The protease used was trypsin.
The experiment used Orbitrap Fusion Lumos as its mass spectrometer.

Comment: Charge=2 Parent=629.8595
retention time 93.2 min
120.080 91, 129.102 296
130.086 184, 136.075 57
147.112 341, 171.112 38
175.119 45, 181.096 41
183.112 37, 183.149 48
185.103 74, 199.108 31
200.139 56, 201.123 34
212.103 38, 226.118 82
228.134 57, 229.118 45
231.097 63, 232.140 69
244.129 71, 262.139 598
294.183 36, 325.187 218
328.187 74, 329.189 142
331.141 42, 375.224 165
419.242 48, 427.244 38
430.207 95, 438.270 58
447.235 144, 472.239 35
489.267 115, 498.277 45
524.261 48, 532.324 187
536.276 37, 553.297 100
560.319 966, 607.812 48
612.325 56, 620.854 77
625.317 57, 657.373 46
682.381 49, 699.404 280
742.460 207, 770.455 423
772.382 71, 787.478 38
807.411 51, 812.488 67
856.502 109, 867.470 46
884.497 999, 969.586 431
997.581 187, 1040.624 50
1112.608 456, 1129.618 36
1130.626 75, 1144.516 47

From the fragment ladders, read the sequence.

With m/z 629.8595 and charge 2+, the precursor has a neutral mass of 1257.704 Da.

y series (read from the C-terminus; start 19.018, water plus a proton):
y1 147.112: +128.094 = K
y2 262.139: +115.027 = D
y3 375.224: +113.085 = L/I
y4 489.267: +114.043 = N
y6 699.404: +210.137 = possibly L/I + P
y7 812.488: +113.084 = L/I
From the final y ion to the full peptide (MH+): 446.22 = an open gap

b ions: N-terminus first, starting mass one proton (1.007):
b(n) 185.103: +184.096 = possibly P + S
b(n) 447.235: +262.132 = possibly V + Y
b(n) 560.319: +113.084 = L/I
b(n) 657.373: +97.054 = P
b(n) 770.455: +113.082 = L/I
b(n) 884.497: +114.042 = N
b(n) 997.581: +113.084 = L/I
b(n) 1112.608: +115.027 = D
End of the b ladder to MH+ - H2O: 128.09 = K

So far the sequence reads [184.096][262.132]LPLNLDK, with masses in place of the unread parts. Read L as L or I.

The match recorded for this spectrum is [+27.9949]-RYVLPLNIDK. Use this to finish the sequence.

184.096 = [+27.9949]-R (calculated 184.096)
262.132 = YV (calculated 262.132)
Total: 1257.708 Da calculated, 1257.704 Da from the precursor.

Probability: 0.85
Peak assignments:
b7: 884.497
b4: 560.319
y2: 262.139
b9: 1112.608
a8: 969.586
b6: 770.455
y1: 147.112
y1-H2O: 129.102
y6: 699.404
internal-PLN: 325.187
a6: 742.460
a4: 532.324
b8: 997.581
y1-NH3: 130.086
y3: 375.224
b3: 447.235
b5++: 329.189
y4: 489.267
a7: 856.502
internal-PLNID: 553.297
b3-NH3: 430.207
precursor-H2O++: 620.854
b1: 185.103
y2-H2O: 244.129
y7: 812.488
internal-LPLN: 438.270
Y immonium: 136.075
internal-LN: 228.134
internal-LN-CO: 200.139
y6-NH3: 682.381
a3: 419.242
b7-NH3: 867.470
b5: 657.373
internal-ID: 229.118
b2-NH3: 331.141
y4-NH3: 472.239
internal-ID-CO: 201.123